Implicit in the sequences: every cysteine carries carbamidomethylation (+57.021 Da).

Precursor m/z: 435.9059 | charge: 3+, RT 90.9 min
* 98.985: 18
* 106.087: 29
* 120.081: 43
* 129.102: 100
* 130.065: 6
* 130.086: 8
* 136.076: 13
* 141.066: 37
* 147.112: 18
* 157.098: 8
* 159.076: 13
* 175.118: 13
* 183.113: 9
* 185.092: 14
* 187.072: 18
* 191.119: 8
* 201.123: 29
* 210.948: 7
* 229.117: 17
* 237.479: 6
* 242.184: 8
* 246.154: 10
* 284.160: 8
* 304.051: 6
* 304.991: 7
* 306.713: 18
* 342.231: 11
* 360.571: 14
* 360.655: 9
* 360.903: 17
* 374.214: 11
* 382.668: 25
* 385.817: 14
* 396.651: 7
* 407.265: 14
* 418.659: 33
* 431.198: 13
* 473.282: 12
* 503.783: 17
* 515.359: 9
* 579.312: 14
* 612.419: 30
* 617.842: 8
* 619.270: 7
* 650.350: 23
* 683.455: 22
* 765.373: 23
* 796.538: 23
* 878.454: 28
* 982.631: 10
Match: ADIKLDAGDFLK, confident
Modified residues: none | Elemental formula: C59H96N14O19 | Monoisotopic mass: 1304.6976 Da | Species: Bacillus atrophaeus | Measured neutral mass: 1304.696 Da | Stretches of unproven order: G8-D9, F10-L11
What each peak is:
imm. F	120.081
y1-H2O	129.102
y1-NH3	130.086
y1	147.112
a2	159.076
b2	187.072
y3	407.265
y9++	503.783
y5	579.312
y11++	617.842
y6	650.350
y7	765.373
y8	878.454

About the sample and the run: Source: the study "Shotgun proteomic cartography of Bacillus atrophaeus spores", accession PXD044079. Derived from Bacillus atrophaeus ATCC 9372. The sample: strain: ATCC 9372; material: spores; extract: SDS-PAGE single band, trypsin digest. The protease used was trypsin. Note that the instrument was Q Exactive HF.